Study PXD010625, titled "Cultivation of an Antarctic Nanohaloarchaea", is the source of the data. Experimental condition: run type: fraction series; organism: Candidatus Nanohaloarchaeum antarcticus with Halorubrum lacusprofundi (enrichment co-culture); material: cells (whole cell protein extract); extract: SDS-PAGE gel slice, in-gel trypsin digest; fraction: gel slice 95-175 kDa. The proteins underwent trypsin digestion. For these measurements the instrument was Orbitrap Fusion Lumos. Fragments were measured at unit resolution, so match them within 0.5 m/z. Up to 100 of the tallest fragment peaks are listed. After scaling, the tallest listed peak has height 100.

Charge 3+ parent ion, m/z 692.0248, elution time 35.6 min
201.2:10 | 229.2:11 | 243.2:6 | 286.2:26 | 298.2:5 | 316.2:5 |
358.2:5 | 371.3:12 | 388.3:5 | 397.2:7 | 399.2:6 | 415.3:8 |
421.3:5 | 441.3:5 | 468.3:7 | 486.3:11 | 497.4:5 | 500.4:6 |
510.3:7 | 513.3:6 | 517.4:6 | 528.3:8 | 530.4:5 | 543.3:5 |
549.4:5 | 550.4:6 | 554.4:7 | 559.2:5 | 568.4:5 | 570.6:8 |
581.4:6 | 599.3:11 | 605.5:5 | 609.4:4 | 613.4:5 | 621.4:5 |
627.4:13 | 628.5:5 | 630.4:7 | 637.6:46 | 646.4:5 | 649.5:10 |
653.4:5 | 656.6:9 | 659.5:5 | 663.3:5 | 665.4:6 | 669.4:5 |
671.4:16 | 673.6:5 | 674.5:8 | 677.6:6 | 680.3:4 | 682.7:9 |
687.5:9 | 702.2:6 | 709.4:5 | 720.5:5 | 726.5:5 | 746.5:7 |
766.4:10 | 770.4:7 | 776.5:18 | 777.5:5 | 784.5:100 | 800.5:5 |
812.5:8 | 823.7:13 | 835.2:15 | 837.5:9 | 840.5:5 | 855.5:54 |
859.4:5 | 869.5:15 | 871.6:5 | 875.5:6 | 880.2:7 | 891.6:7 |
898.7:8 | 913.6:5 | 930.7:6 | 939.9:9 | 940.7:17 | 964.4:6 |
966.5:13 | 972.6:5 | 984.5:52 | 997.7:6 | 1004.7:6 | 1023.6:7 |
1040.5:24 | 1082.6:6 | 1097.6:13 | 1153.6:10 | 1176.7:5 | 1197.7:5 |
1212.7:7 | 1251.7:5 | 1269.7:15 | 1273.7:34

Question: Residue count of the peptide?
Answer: Number of residues: 19.

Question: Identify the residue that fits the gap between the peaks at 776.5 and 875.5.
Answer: Measured gap 99.0 versus residue mass 99.1: a match to valine (V).

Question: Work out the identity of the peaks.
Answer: y5+ 530.4 | y7+ +FV 776.5 | y8+ +V 875.5 | y9+ +E 1004.7 | y11+ +GD 1176.7 | y12+ +P 1273.7 | y12++ 637.6 | y15++ +GWE 823.7 | b2+ +LD 229.2 | b3+ +S 316.2 | b5+ +LG 486.3 | y3-NH3+ 286.2 | b3-H2O+ 298.2 | b5-H2O+ 468.3 | a2+ 201.2 | y7+ 13C 777.5

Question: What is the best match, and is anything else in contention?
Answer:
1. LDSLGWEPGDEVFVQVKGV, fairly high

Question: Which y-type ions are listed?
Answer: y5, y7, y8, y9, y11, y12 and y15.

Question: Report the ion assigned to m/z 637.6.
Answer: The ion y12++ gives the peak at m/z 637.6; it corresponds to the last 12 residues (PGDEVFVQVKGV), charge 2+.